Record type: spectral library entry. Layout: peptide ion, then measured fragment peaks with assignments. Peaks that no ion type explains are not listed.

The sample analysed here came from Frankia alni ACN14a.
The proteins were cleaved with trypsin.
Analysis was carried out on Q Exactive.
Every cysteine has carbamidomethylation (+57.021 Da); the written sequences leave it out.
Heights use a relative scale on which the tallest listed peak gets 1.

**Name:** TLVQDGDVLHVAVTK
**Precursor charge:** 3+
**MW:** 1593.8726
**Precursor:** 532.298
|| m/z || INTENSITY || Ion ||
|| 110.0717 || 0.085 || immonium H ||
|| 129.1025 || 0.088 || y1-H2O ||
|| 130.0864 || 0.037 || y1-NH3 ||
|| 147.1130 || 0.104 || y1 ||
|| 187.1443 || 1.000 || a2 ||
|| 215.1391 || 0.395 || b2 ||
|| 228.1349 || 0.113 || internal VQ ||
|| 244.0917 || 0.050 || internal QD ||
|| 248.1606 || 0.140 || y2 ||
|| 327.7008 || 0.037 || y6++ ||
|| 347.2296 || 0.040 || y3 ||
|| 418.2700 || 0.076 || y4 ||
|| 433.7770 || 0.035 || y8++ ||
|| 517.3358 || 0.072 || y5 ||
|| 519.8016 || 0.056 || y10++ ||
|| 577.3145 || 0.087 || y11++ ||
|| 632.3376 || 0.102 || y12-H2O++ ||
|| 632.8329 || 0.219 || y12-NH3++ ||
|| 654.3934 || 0.127 || y6 ||
|| 690.8769 || 0.052 || y13++ ||
|| 767.4787 || 0.086 || y7 ||
|| 866.5515 || 0.036 || y8 ||
|| 1038.5980 || 0.054 || y10 ||
|| 1153.6222 || 0.131 || y11 ||
//
Posterior probability: 99%

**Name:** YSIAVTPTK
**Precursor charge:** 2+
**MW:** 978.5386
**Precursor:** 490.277
|| m/z || INTENSITY || Ion ||
|| 70.0659 || 0.061 || immonium P ||
|| 72.0815 || 0.069 || immonium V ||
|| 86.0971 || 0.626 || immonium L/I ||
|| 129.1026 || 0.047 || y1-H2O ||
|| 136.0758 || 1.000 || immonium Y ||
|| 147.1130 || 0.082 || y1 ||
|| 157.1336 || 0.057 || internal IA-CO ||
|| 171.1125 || 0.036 || internal AV ||
|| 173.1286 || 0.079 || internal SI-CO ||
|| 185.1288 || 0.073 || internal IA ||
|| 199.1081 || 0.060 || internal TP ||
|| 201.1233 || 0.061 || internal SI ||
|| 223.1077 || 0.357 || a2 ||
|| 233.0922 || 0.069 || b2-H2O ||
|| 248.1606 || 0.056 || y2 ||
|| 251.1027 || 0.240 || b2 ||
|| 272.1612 || 0.063 || internal SIA ||
|| 327.2031 || 0.057 || y3-H2O ||
|| 345.2134 || 0.603 || y3 ||
|| 346.1764 || 0.083 || b3-H2O ||
|| 428.2539 || 0.033 || y4-H2O ||
|| 446.2609 || 0.203 || y4 ||
|| 527.3188 || 0.035 || y5-H2O ||
|| 545.3295 || 0.142 || y5 ||
|| 616.3668 || 0.404 || y6 ||
|| 729.4511 || 0.202 || y7 ||
|| 816.4843 || 0.151 || y8 ||
//
Posterior probability: 99%